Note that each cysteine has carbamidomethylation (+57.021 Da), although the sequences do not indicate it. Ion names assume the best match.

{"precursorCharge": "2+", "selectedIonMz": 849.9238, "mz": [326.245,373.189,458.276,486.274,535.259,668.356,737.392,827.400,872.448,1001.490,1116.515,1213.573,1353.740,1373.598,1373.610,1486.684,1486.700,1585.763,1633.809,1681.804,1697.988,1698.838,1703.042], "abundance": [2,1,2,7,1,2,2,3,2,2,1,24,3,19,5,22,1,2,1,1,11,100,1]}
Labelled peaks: 326.245 b3; 373.189 int VIC; 458.276 a4; 486.274 b4; 668.356 y5; 827.400 b7; 872.448 y7; 1001.490 y8; 1116.515 y9; 1213.573 y10; 1373.610 y11; 1486.684 y12; 1585.763 y13; 1698.838 parent
Proposed peptide: LVICPDEGFYK(+86.04)SGK
Match confidence: 85%
Other possibilities: anything else (prob. 15%)
Theoretical neutral mass: 1697.8335 Da
Precursor mass error: -0.2 ppm
Matched intensity: 81%
Source protein: NEDD8-conjugating enzyme Ubc12 (Ube2m, P61082)
Protein positions: 62-75
Species: Mus musculus

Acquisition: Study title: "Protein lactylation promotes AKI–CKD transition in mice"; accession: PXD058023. Taxon: Mus musculus. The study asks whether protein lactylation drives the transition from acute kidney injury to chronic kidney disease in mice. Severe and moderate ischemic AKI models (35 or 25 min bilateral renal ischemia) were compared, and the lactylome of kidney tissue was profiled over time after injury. Recorded for this sample: material: kidney. The proteins were cleaved with trypsin. Measurements were performed with timsTOF Pro as the instrument. The software merged each recognised isotope cluster into one peak at charge 1.